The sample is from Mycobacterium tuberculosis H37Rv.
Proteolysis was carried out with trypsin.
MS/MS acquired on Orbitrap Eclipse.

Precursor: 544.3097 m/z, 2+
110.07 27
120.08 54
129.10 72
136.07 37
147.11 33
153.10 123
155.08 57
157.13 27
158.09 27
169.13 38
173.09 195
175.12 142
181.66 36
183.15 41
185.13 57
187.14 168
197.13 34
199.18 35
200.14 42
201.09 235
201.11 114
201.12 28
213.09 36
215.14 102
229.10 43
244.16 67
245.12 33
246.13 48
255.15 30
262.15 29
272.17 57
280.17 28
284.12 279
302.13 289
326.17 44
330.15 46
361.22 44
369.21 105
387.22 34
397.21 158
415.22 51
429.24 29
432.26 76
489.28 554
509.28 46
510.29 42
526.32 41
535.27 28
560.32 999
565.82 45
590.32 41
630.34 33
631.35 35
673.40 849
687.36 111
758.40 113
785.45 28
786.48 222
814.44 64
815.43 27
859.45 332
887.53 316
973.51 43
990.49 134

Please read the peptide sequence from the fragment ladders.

With m/z 544.3097 and charge 2+, the precursor has a neutral mass of 1086.605 Da.

y series, read from the C-terminus, beginning at water plus a proton (19.018):
y1 175.12: +156.10 = R
y2 262.15: +87.03 = S
y3 361.22: +99.07 = V
y4 432.26: +71.04 = A
y5 489.28: +57.02 = G
y6 560.32: +71.04 = A
y7 673.40: +113.08 = L/I
y8 786.48: +113.08 = L/I
y9 887.53: +101.05 = T
Intact peptide (MH+) less the final y ion: 200.08 = a gap that may be A + E (this step gives no order)

b series, read from the N-terminus, beginning at a proton (1.007):
b2 201.09: +200.08 = a gap that may be A + E (this step gives no order)
b3 302.13: +101.04 = T
b4 415.22: +113.09 = L/I

These steps get as far as {200.08}TLLAGAVSR, leaving the gaps open. L = Leu or Ile.

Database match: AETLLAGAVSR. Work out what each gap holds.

The gap of 200.08 is AE, calculated 200.080.
The whole peptide comes to 1086.603 Da, against 1086.605 measured.

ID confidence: 99%
Labelled peaks: y6+ (560.32) | y7+ (673.40) | y5+ (489.28) | y9+ (887.53) | b3+ (302.13) | b3-H2O+ (284.12) | b2+ (201.09) | y8+ (786.48) | a2+ (173.09) | TL-CO internal (187.14) | b4-H2O+ (397.21) | y1+ (175.12) | TL internal (215.14) | y4+ (432.26) | LA internal (185.13) | b4+ (415.22) | y3+ (361.22) | b5-H2O+ (510.29) | TL-H2O internal (197.13) | a4+ (387.22) | y2-NH3+ (245.12) | y2+ (262.15) | LA-CO internal (157.13) | y1-NH3+ (158.09)